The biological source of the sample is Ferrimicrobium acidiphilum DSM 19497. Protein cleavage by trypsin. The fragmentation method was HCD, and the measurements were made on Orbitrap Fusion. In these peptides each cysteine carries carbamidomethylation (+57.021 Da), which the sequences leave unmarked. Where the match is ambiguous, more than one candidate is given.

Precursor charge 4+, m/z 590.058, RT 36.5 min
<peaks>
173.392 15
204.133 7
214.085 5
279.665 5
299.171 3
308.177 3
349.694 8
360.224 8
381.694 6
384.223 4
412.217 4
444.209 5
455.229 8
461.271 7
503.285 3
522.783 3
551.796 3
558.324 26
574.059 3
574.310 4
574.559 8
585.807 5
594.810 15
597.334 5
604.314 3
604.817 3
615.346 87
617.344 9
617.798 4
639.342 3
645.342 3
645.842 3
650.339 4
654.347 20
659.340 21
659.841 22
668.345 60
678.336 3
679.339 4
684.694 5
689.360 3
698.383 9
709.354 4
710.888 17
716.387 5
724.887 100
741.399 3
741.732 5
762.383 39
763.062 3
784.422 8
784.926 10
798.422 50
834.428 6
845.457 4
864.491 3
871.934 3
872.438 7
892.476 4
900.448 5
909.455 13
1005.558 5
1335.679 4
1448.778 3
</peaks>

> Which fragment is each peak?
204.133 (y(2)+) | 360.224 (y(4)+) | 461.271 (y(5)+) | 558.324 (y(6)+) | 279.665 (y(6)++) | 615.346 (y(7)+) | 308.177 (y(7)++) | 762.383 (y(8)+) | 381.694 (y(8)++) | 909.455 (y(9)+) | 455.229 (y(9)++) | 444.209 (b(5)+) | 834.428 (b(8)+) | 522.783 (b(10)++) | 594.810 (b(12)++) | 1335.679 (b(13)+) | 668.345 (b(13)++) | 724.887 (b(14)++) | 798.422 (b(15)++) | 871.934 (b(16)++) | 900.448 (b(17)++) | 597.334 (y(7)-H2O+) | 299.171 (y(7)-H2O++) | 698.383 (y(8)-CH4SO+) | 349.694 (y(8)-CH4SO++) | 845.457 (y(9)-CH4SO+) | 659.340 (b(13)-H2O++) | 574.059 (prec-CH4SO++++) | 585.807 (prec-NH3++++) | 412.217 (PTGVG internal) | 574.310 (prec-CH4SO++++ isotope) | 574.559 (prec-CH4SO++++ 2nd isotope) | 659.841 (b(13)-H2O++ isotope) | 872.438 (b(16)++ isotope)

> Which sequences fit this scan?
AGLSDPHRPIGSFLFM(+15.99)GPTGVGK
Match confidence: near certain

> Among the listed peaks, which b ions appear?
b5, b8, b10, b12, b13, b14, b15, b16 and b17.

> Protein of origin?
Chaperone protein ClpB (clpB, A0A0D8FVV8), residues 580 to 602.